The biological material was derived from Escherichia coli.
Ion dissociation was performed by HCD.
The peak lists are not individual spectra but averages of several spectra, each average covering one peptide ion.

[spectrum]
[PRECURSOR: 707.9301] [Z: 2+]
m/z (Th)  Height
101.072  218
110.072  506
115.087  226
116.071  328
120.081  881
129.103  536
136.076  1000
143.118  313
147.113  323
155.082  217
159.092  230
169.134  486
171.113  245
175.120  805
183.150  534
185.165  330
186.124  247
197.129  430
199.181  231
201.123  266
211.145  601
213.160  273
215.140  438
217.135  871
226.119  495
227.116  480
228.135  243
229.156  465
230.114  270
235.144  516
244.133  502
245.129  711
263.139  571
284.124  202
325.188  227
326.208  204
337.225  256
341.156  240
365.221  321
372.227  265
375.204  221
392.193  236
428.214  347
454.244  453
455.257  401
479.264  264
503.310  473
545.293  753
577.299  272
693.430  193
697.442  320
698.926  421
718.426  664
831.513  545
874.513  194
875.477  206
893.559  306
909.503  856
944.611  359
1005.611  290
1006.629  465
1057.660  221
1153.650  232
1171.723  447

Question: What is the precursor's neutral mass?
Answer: 1413.846 Da = 2 × (m/z − 1.00728).

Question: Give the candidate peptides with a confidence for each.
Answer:
#1 SRNLILPVIFSR | 99%

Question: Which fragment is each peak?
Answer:
imm. F 120.08
y1+ 175.12
y2-NH3+ 245.13
y6+ 718.43
y7+ 831.51
b2-NH3+ 227.12
b9+ 1006.63
b4-NH3+ 454.24
y10+ 1171.72
precursor-H2O++ 698.93
y8+ 944.61
b6+ 697.44
b8+ 893.56
b3-NH3+ 341.16
y3-NH3+ 392.19
y9+ 1057.66